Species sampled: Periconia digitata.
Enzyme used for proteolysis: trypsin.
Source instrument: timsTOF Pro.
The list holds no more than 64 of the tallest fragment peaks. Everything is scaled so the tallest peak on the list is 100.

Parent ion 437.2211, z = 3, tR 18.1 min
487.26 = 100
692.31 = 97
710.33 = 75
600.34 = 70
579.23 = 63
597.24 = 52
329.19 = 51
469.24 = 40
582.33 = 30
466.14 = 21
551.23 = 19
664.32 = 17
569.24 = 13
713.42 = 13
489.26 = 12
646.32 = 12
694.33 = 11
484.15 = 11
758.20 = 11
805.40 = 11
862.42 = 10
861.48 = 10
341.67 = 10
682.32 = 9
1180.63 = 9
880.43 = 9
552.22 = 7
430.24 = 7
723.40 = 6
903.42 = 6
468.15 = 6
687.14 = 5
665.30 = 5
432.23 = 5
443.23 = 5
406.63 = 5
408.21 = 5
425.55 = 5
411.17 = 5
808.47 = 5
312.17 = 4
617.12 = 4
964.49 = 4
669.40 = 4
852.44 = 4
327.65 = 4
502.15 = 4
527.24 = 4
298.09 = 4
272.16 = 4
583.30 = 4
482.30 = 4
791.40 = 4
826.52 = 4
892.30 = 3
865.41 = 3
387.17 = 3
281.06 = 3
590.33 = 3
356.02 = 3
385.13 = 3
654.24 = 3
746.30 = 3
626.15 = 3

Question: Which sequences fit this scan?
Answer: EGC(cam)HLLIGTPGR (very strong)

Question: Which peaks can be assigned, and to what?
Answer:
* 272.16 = internal-IGT
* 298.09 = internal-C(cam)H
* 312.17 = y3-NH3+
* 329.19 = y3+
* 411.17 = internal-C(cam)HL
* 430.24 = y4+
* 466.14 = b4-H2O+
* 469.24 = y5-H2O+
* 482.30 = y9++
* 484.15 = b4+
* 487.26 = y5+
* 569.24 = a5+
* 579.23 = b5-H2O+
* 582.33 = y6-H2O+
* 597.24 = b5+
* 600.34 = y6+
* 692.31 = b6-H2O+
* 710.33 = b6+
* 713.42 = y7+
* 805.40 = b7-H2O+
* 826.52 = y8+
* 852.44 = a8+
* 862.42 = b8-H2O+
* 880.43 = b8+
* 1180.63 = y11+

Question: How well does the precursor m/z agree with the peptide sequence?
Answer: Calculated m/z: 437.2276; error: -14.8 ppm.

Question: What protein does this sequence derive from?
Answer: ATP-dependent RNA helicase (PDIGIT_LOCUS3886, A0A9W4U7Q8), residues 228 to 239.

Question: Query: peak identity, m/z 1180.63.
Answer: At m/z 1180.63 the ion is y11+, which denotes the last 11 residues (GCHLLIGTPGR), charge 1+.

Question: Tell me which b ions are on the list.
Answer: b4, b5, b6 and b8.